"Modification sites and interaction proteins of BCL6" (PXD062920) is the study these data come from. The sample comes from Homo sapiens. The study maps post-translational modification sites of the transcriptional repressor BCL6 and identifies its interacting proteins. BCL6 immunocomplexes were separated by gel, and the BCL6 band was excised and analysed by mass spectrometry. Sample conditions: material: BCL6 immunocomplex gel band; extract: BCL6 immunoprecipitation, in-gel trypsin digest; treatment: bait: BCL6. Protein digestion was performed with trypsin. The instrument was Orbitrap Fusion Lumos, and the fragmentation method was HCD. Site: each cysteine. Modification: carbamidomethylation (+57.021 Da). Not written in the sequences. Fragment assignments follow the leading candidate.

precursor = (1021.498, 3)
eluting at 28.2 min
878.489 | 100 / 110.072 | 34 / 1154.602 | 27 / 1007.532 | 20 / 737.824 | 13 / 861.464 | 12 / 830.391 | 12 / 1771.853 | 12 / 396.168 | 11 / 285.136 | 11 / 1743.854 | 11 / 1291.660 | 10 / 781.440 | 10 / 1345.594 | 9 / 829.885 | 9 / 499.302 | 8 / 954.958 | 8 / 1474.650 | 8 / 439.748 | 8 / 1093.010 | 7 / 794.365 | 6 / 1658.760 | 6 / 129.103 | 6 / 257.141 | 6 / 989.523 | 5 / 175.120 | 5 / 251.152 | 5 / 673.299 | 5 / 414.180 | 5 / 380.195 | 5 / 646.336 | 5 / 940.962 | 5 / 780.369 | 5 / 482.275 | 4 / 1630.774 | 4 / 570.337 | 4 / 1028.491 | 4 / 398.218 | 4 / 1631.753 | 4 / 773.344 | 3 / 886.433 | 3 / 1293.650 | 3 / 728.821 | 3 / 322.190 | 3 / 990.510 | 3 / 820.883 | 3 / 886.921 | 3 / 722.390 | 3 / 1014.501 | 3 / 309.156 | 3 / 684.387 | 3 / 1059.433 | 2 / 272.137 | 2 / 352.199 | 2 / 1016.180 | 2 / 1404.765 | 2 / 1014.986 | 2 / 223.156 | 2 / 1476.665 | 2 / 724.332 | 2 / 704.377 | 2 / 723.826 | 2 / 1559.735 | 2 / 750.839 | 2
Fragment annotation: H immonium at 110.072; y1+ at 175.120; int LH-CO at 223.156; int LH at 251.152; int HF-CO at 257.141; y2-NH3+ at 272.137; int HF at 285.136; int PPN at 309.156; int ALH at 322.190; int PPNA at 380.195; int HFE-H2O at 396.168; int LHF at 398.218; int HFE at 414.180; y8++ at 439.748; y4-NH3+ at 482.275; y4+ at 499.302; y5+ at 570.337; y11++ at 646.336; b12++ at 673.299; y6+ at 684.387; b13-H2O++ at 728.821; b13++ at 737.824; y7+ at 781.440; b14++ at 794.365; b15-H2O++ at 820.883; b15++ at 829.885; b15++ isotope at 830.391; y8-NH3+ at 861.464; y8+ at 878.489; b16++ at 886.433; b17++ at 954.958; y9-H2O+ at 989.523; y9-NH3+ at 990.510; y9+ at 1007.532; b9+ at 1014.501; b18++ at 1028.491; b19++ at 1093.010; y10+ at 1154.602; y11+ at 1291.660; b12+ at 1345.594; b13+ at 1474.650; a15+ at 1630.774; b15+ at 1658.760; a16+ at 1743.854; b16+ at 1771.853
Best match: ASKEEERPSSEDEIALHFEPPNAPLNR (very strong)
Modified residues: none; Chemical formula: C131H204N38O47; Calculated mass: 3061.4741 Da; Intensity explained: 89%; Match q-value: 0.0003; Neutral mass: 3061.472 Da; Stretches of unproven order: A1-S9, S10-D12, P24-N26